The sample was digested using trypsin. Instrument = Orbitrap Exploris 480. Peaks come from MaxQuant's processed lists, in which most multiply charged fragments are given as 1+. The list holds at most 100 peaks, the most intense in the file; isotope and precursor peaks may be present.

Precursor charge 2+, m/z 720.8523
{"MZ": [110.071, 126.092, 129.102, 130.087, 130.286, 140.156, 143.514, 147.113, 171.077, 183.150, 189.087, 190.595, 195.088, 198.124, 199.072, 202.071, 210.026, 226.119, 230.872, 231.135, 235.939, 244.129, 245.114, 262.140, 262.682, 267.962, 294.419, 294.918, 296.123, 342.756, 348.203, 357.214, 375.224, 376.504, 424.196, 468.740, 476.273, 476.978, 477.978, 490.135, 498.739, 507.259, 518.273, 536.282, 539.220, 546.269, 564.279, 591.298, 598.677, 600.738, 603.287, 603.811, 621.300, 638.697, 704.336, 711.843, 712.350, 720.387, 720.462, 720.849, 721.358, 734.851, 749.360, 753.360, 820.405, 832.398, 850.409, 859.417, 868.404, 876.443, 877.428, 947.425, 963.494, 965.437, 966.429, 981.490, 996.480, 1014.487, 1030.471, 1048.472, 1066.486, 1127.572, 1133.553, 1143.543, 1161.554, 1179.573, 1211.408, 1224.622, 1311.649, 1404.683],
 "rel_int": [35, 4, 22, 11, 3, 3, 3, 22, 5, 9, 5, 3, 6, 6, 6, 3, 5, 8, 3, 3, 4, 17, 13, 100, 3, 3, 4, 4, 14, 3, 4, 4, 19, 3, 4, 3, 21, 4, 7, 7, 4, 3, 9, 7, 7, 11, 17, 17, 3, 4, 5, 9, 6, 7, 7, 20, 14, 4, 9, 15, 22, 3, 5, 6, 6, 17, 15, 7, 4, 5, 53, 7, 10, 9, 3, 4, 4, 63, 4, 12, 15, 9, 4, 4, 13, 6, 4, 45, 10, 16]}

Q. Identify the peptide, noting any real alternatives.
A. ESPLHGTQN[+0.9840]TIN[+0.9840]K [0.99]

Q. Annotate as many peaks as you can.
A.
147.113: y1
262.140: y2
375.224: y3
476.273: y4
591.298: y5
820.405: y7
877.428: y8
1014.487: y9
1127.572: y10
1224.622: y11
1311.649: y12
564.279: b5
621.300: b6
850.409: b8
965.437: b9
1066.486: b10
1179.573: b11
129.102: y1-H2O
130.087: y1-NH3
244.129: y2-H2O
245.114: y2-NH3
357.214: y3-H2O
859.417: y8-H2O
996.480: y9-H2O
498.739: y9-H2O 2+
603.811: y11-H2O 2+
199.072: b2-H2O
296.123: b3-H2O
546.269: b5-H2O
603.287: b6-H2O
704.336: b7-H2O
832.398: b8-H2O
947.425: b9-H2O
1048.472: b10-H2O
1161.554: b11-H2O
189.087: a2
536.282: a5
711.843: p-H2O 2+
720.849: p 2+
195.088: int. HG
348.203: int. PLH
424.196: int. HGTQ
110.071: imm. H
712.350: p-H2O 2+ M+1

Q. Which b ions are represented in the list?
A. b5, b6, b8, b9, b10 and b11.

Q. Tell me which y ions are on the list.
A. y1, y2, y3, y4, y5, y7, y8, y9, y10, y11 and y12.

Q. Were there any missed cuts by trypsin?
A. Missed sites: 0.

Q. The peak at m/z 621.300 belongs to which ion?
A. At m/z 621.300: b6, corresponding to the first 6 residues (ESPLHG), charge 1+.